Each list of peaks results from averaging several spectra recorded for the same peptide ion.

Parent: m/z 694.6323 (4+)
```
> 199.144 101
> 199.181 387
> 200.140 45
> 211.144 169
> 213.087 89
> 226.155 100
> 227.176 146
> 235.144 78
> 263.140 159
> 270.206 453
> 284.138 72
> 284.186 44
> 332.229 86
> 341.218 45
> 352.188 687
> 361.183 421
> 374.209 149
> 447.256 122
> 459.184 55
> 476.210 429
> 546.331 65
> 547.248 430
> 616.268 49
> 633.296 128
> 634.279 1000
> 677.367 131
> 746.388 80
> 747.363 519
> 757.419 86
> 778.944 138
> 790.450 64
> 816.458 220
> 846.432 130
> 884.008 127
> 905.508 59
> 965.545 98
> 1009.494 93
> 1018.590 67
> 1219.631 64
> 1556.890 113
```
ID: SSLAERLKSLMQLVPIYVLSAN[Deamidated]GER [high, 90%]
Modified residues: deamidation on N22
Calculated monoisotopic mass: 2774.5001 Da
Matched intensity: 58%
Bond coverage: 9 of 24
Assigned peaks: internal PI 211.144 | internal YV-28 235.144 | internal YV 263.140 | internal QLV 341.218 | y3 361.183 | internal PIY 374.209 | y4-17 459.184 | y4 476.210 | y5 547.248 | y6-18 616.268 | y6 634.279 | y7 747.363 | b7 757.419 | b14(2+) 778.944 | y8 846.432 | b16(2+) 884.008 | b17(2+) 965.545 | y9 1009.494 | y11 1219.631 | b14 1556.890

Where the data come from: Sampled organism(s): Escherichia coli. The experiment used HCD for fragmentation.